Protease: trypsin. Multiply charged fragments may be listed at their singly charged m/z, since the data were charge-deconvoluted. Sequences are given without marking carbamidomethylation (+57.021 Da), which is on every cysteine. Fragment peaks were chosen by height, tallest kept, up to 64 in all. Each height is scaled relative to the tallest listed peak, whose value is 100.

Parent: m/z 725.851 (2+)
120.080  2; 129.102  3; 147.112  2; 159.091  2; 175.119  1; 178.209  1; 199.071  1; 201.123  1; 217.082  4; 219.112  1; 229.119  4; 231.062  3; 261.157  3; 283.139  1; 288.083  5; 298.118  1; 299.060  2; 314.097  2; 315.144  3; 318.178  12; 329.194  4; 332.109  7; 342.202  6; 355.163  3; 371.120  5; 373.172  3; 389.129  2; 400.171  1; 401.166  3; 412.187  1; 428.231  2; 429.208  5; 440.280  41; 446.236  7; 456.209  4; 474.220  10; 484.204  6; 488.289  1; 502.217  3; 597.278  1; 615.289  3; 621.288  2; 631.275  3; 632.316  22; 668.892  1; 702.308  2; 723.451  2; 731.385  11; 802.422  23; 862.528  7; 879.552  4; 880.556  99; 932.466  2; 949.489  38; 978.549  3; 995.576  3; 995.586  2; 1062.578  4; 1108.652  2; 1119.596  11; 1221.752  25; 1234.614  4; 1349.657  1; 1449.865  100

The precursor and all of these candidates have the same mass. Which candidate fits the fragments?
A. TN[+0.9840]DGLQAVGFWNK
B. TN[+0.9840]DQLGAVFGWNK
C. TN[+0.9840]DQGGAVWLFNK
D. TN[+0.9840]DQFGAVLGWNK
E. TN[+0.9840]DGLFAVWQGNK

E, peptide TN[+0.9840]DGLFAVWQGNK. The b and y ions that match come to 11 for A, 7 for B, 7 for C, 7 for D and 16 for E.

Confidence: secure
Marked peaks: y1+ = 147.112, y2+ = 261.157, y3+ = 318.178, y4+ = 446.236, y5+ = 632.316, y6+ = 731.385, y7+ = 802.422, y8+ = 949.489, y9+ = 1062.578, y10+ = 1119.596, y11+ = 1234.614, y12+ = 1349.657, b2+ = 217.082, b3+ = 332.109, b4+ = 389.129, b5+ = 502.217, y1-H2O+ = 129.102, y4-NH3+ = 429.208, y5-NH3+ = 615.289, y8-NH3+ = 932.466, b2-H2O+ = 199.071, b3-H2O+ = 314.097, b4-H2O+ = 371.120, b5-H2O+ = 484.204, b6-H2O+ = 631.275, b7-H2O+ = 702.308, a5+ = 474.220, N[+0.9840]DG internal = 288.083, N[+0.9840]DGL internal = 401.166, immonium F = 120.080, immonium W = 159.091